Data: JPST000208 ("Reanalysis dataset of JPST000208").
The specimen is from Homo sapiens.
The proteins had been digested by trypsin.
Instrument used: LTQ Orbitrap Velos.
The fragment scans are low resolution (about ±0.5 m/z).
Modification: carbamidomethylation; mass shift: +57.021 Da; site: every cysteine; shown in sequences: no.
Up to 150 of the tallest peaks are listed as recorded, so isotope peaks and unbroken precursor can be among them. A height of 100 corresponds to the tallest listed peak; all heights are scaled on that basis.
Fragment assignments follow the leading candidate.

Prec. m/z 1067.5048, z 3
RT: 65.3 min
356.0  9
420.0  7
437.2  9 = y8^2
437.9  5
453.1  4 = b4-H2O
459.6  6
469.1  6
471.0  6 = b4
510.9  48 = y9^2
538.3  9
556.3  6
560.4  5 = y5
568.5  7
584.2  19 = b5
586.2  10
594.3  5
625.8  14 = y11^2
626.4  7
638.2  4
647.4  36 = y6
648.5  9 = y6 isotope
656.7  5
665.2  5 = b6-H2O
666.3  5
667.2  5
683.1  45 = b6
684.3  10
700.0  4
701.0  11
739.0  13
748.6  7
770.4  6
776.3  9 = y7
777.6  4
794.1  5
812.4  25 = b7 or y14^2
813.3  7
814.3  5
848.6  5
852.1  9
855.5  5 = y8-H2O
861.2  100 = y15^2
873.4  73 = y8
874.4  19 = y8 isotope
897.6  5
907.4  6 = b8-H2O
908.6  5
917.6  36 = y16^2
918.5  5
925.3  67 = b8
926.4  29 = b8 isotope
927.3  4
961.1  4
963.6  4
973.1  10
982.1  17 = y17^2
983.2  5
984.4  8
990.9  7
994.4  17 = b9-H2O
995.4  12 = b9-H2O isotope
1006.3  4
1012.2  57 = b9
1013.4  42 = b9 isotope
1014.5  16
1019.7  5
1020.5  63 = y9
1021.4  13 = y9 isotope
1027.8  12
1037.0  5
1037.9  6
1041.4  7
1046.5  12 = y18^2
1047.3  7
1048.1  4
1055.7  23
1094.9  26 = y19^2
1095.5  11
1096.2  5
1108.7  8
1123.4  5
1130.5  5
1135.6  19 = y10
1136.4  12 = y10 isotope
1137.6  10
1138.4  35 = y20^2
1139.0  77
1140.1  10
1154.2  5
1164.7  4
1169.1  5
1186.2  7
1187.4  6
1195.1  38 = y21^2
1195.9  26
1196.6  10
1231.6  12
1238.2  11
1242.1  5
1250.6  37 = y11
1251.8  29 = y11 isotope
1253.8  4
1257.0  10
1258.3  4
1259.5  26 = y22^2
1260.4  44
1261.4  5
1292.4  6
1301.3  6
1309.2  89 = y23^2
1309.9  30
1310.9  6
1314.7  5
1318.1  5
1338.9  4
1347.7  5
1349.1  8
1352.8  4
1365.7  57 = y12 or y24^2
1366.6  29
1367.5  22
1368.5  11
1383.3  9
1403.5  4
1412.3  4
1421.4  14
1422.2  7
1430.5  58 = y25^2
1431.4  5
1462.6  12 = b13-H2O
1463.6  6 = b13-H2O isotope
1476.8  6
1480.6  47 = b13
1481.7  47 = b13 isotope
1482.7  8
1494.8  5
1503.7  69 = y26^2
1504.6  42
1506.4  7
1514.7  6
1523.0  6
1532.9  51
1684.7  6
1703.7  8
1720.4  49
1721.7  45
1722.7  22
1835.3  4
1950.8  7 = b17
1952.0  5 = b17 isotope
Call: HGFELVELSPEELPEEDDDFPESTGVKR
ID confidence: 99%
Mods: none; Mass error: +2.9 ppm; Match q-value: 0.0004; Protein match: Alpha- and gamma-adaptin-binding protein p34 (AAGAB, Q6PD74); Protein positions: 134-161; Stretches of unproven order: H1-G2, P14-D17, T24-R28